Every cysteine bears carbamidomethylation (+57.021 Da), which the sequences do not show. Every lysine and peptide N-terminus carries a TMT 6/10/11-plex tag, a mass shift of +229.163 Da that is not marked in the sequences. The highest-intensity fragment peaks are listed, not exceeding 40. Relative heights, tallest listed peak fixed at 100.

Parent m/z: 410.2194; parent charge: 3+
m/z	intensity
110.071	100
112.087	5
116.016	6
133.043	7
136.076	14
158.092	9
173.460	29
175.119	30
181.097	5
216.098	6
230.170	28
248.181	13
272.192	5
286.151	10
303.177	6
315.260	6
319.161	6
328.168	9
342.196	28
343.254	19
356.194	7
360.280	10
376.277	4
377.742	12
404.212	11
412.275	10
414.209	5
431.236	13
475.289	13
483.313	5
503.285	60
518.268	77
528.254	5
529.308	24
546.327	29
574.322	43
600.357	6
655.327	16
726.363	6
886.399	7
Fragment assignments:
ion	m/z
y1 +R	175.12
y2 +Q	303.18
y3 +Q	431.24
y4 +S	518.27
y5 +H	655.33
y5^2+	328.17
y6 +A	726.36
y7 +C	886.40
b1 +L	343.25
b2 +C	503.29
b3 +A	574.32
b4^2+ +H	356.19
y1-NH3	158.09
y2-NH3	286.15
y3-NH3	414.21
y5-H2O^2+	319.16
a1	315.26
a2	475.29
a3	546.33
p-H2O^3+	404.21
internal SQ	216.10
immonium H	110.07
immonium R-NH3	112.09
immonium C(cam)	133.04
intact tag	230.17
Rank 1: LCAHSQQR
Confidence: near certain
Modified residues: only the fixed ones | Share of listed intensity explained: 75% | Protein: Glypican-3 (GPC3, P51654) | Protein's organism: Homo sapiens

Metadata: Sample: Homo sapiens. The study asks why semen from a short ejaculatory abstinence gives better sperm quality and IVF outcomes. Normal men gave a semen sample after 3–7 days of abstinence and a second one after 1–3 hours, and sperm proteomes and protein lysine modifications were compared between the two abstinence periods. Conditions of this sample: material: sperm from semen; clinical group: normal. Protease: trypsin. Fragmentation: HCD; instrument: Orbitrap Fusion.